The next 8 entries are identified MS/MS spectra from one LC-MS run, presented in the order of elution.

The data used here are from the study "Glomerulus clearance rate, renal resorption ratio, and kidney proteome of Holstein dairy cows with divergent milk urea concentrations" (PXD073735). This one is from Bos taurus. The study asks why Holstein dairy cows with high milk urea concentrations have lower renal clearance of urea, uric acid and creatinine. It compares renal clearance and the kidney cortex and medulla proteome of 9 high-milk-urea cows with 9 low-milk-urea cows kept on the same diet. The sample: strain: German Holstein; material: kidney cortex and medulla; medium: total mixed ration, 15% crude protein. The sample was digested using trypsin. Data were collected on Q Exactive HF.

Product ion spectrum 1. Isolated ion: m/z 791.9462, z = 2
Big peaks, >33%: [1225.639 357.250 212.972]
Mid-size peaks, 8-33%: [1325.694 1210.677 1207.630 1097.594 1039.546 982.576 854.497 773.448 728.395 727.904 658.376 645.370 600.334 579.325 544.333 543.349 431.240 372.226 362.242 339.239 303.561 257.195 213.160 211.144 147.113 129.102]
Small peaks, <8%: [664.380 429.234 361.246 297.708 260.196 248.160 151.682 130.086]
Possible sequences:
1. KKDLDQPVDSVPLK via the M+1 peak	almost certain, 99%
Modified residues: none | Monoisotopic mass: 1580.8774 Da | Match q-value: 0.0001 | Observed mass: 1581.878 Da (M+1 peak) | Order taken from the database: P7-V8, S10-V11
Fragment annotation: y(1) (147.113), y(2) (260.196), y(3) (357.250), y(5) (543.349), y(6) (658.376), y(8) (854.497), y(10) (1097.594), y(11) (1210.677), y(12) (1325.694), b(2) (257.195), b(3) (372.226), b(5) (600.334), b(6) (728.395), b(9) (1039.546), b(11) (1225.639), y(1)-18 (129.102), y(1)-17 (130.086), y(3)-18 (339.239), b(11)-18 (1207.630), internal-PL (211.144)

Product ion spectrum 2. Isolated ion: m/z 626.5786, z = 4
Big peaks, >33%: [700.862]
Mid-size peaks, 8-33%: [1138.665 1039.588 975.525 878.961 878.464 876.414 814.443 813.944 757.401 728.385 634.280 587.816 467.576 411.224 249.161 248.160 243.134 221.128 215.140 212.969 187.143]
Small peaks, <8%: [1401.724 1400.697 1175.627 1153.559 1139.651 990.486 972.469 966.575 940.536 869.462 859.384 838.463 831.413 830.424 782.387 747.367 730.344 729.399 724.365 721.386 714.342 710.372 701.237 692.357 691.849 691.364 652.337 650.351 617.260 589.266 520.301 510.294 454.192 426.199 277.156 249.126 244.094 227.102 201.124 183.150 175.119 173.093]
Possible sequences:
1. IYGADNIELLPEAQHKAEVYTK via the M+1 peak	almost certain, 99%
Modified residues: none | Monoisotopic mass: 2501.2802 Da | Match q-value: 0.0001 | Observed mass: 2502.285 Da (M+1 peak) | Order taken from the database: I1-Y2, G3-N6, A13-Q14, A17-E18, T21-K22
Fragment annotation: y(2) (248.160), y(3) (411.224), y(4) (510.294), y(6) (710.372), y(7) (838.463), y(8) (975.525), y(10)^2+ (587.816), y(11)^2+ (652.337), y(12) (1400.697), y(12)^2+ (700.862), y(12)^3+ (467.576), y(13)^2+ (757.401), y(14)^2+ (813.944), y(15)^2+ (878.464), b(2) (277.156), b(6) (634.280), b(7) (747.367), b(8) (876.414), y(6)-18 (692.357), y(12)-18^2+ (691.849), y(15)-18^2+ (869.462), b(6)-17 (617.260), b(7)-17 (730.344), b(8)-17 (859.384), b(9)-17 (972.469), a(2) (249.161), internal-IE-28 (215.140), internal-PE (227.102), internal-IE (243.134), internal-GAD (244.094), internal-PEAQ (426.199), y(14)^2+ isotope (814.443), y(15)^2+ isotope (878.961)

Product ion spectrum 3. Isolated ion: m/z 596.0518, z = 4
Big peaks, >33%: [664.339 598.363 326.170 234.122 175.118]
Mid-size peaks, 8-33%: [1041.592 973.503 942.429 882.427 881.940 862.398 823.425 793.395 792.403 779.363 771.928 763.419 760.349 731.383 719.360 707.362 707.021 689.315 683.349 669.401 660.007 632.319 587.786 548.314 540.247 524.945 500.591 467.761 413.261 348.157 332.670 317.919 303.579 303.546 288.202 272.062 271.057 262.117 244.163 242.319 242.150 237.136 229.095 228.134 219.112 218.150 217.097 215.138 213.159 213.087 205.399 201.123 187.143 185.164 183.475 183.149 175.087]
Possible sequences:
1. NFAATIPRPFSVHYDPYTQR via the M+1 peak	highly likely, 90%
Modified residues: none | Monoisotopic mass: 2379.1760 Da | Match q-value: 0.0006 | Observed mass: 2380.178 Da (M+1 peak) | Order taken from the database: N1-F2, A4-I6, P7-V12, P16-Q19
Fragment annotation: y(1) (175.118), y(5) (664.339), y(5)^2+ (332.670), y(6) (779.363), y(7) (942.429), y(8)^2+ (540.247), y(14)^2+ (881.940), y(17)^3+ (683.349), y(18)^3+ (707.021), b(2) (262.117), b(14)-18^2+ (792.403), a(2) (234.122)

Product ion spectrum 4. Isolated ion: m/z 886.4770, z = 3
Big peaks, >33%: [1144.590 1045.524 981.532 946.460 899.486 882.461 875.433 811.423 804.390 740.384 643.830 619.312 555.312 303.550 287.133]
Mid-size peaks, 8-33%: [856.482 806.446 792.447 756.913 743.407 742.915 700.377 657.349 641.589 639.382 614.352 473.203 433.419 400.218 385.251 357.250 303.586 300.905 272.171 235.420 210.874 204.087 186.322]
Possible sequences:
1. TANLKEEISKGDILVVAAGQPEM(ox)VK via the M+1 peak	almost certain, 98%
Modified residues: oxidation on M23 | Monoisotopic mass: 2655.4153 Da | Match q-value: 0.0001 | Observed mass: 2656.409 Da (M+1 peak) | Order taken from the database: T1-N3, K5-E6, E7-I8, S9-G11, G19-Q20, P21-K25
Fragment annotation: y(5) (619.312), y(7) (804.390), y(8) (875.433), y(9) (946.460), y(10) (1045.524), y(11) (1144.590), y(14)^2+ (743.407), b(3) (287.133), b(4) (400.218), b(6) (657.349), b(8) (899.486), b(12)^2+ (643.830), b(13)^2+ (700.377), b(14)^2+ (756.913), b(15)^2+ (806.446), y(5)-64 (555.312), y(8)-64 (811.423), y(10)-64 (981.532), b(8)-17 (882.461), internal-PEM(ox)V (473.203)

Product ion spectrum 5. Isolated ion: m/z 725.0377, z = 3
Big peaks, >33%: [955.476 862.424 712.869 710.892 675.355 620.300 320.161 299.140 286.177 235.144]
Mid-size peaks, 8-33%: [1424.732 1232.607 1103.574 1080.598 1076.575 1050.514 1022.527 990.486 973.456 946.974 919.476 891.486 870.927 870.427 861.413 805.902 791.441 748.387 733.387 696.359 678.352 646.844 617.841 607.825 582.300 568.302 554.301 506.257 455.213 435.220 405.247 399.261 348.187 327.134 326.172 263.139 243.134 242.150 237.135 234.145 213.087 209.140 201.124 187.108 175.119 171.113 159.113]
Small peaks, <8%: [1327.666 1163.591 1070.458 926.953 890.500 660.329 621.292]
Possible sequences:
1. VYGLEDAPGGHGEVLFEQVR via the M+1 peak	highly likely, 90%
Modified residues: none | Monoisotopic mass: 2171.0647 Da | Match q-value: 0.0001 | Observed mass: 2172.091 Da (M+1 peak) | Order taken from the database: V1-Y2, G9-H11, G12-V14, F16-V19
Fragment annotation: y(1) (175.119), y(5) (678.352), y(6) (791.441), y(9) (1076.575), y(12) (1327.666), y(13) (1424.732), y(13)^2+ (712.869), y(14)^2+ (748.387), y(15)^2+ (805.902), y(16)^2+ (870.427), y(18)^2+ (955.476), b(2) (263.139), b(3) (320.161), y(16)-18^2+ (861.413), b(19)-18^2+ (990.486), a(2) (235.144), internal-GL (171.113), internal-LE (243.134), y(16)^2+ isotope (870.927)

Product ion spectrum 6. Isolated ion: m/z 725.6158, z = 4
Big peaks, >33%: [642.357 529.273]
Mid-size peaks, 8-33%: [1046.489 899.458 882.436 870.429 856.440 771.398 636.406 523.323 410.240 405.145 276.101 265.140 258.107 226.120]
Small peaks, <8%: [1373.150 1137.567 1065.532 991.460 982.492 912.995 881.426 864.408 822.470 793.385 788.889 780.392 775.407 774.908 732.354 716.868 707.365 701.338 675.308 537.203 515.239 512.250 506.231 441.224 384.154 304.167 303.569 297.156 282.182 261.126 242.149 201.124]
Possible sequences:
1. LPAGALLGEENKGYYYLM(ox)QELPQER via the M+1 peak	almost certain, 99%
Modified residues: oxidation on M18 | Monoisotopic mass: 2897.4269 Da | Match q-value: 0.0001 | Observed mass: 2898.434 Da (M+1 peak) | Order taken from the database: L1-A3, G4-A5, G8-E9, E10-Y14, P22-R25
Fragment annotation: y(4) (529.273), y(4)^2+ (265.140), y(5) (642.357), y(6) (771.398), y(7) (899.458), y(8) (1046.489), b(3) (282.182), b(5) (410.240), b(6) (523.323), b(7) (636.406), b(9) (822.470), b(14)^2+ (707.365), b(16)^2+ (870.429), y(4)-17 (512.250), y(7)-17 (882.436), y(7)-18^2+ (441.224), y(8)-64 (982.492), y(8)-17^2+ (515.239), b(15)-17^2+ (780.392), internal-PQ (226.120), internal-GAL (242.149), internal-QE (258.107), internal-LM(ox) (261.126), internal-M(ox)Q (276.101), internal-PAGA (297.156), internal-GYY (384.154), internal-M(ox)QE (405.145)

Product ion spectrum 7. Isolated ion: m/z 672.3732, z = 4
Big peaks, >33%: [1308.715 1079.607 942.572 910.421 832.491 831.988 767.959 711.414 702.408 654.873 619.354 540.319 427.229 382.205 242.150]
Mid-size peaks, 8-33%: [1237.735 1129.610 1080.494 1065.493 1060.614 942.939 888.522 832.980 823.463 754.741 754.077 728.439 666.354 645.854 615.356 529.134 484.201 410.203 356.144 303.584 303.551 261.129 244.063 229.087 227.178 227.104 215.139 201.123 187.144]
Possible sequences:
1. AGANLPEEQLGALIAGTHTLLQQALR via the M+1 peak	highly likely, 90%
Modified residues: none | Monoisotopic mass: 2684.4610 Da | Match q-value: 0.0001 | Observed mass: 2685.464 Da (M+1 peak) | Order taken from the database: A1-L5, P6-Q9, G11-A12, G16-T17, T19-L20, Q22-R26
Fragment annotation: y(5) (615.356), y(6) (728.439), y(8) (942.572), y(9)^2+ (540.319), y(11)^2+ (619.354), y(12)^2+ (654.873), y(13)^2+ (711.414), y(14)^2+ (767.959), y(16)^2+ (831.988), y(17)^2+ (888.522), b(5) (427.229), b(9) (910.421), y(13)-18^2+ (702.408), y(16)-17^2+ (823.463), b(5)-17 (410.203), internal-TL-28 (187.144), internal-TL (215.139), internal-PE (227.104), internal-QL (242.150), internal-PEE (356.144), internal-PEEQ (484.201), y(16)^2+ isotope (832.491)

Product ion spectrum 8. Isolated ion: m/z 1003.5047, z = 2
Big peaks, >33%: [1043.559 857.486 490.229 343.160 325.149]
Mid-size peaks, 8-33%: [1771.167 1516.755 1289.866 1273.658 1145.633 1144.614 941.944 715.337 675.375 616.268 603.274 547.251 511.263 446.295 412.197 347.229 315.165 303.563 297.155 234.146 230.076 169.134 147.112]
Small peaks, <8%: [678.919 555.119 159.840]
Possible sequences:
1. (fo)-NSLFGSVETWPWQVLSK	highly likely, 90%
Modified residues: formylation on the N-terminus | Monoisotopic mass: 2004.9945 Da | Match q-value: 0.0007 | Observed mass: 2004.995 Da | Order taken from the database: N1-S2, S6-V7, P11-Q13
Fragment annotation: y(1) (147.112), y(2) (234.146), y(3) (347.229), y(4) (446.295), y(7) (857.486), y(8) (1043.559), y(9) (1144.614), y(10) (1273.658), b(2) (230.076), b(3) (343.160), b(4) (490.229), b(5) (547.251), b(3)-18 (325.149), b(6)-18 (616.268), b(7)-18 (715.337), a(3) (315.165), internal-PWQ (412.197), internal-PWQV (511.263)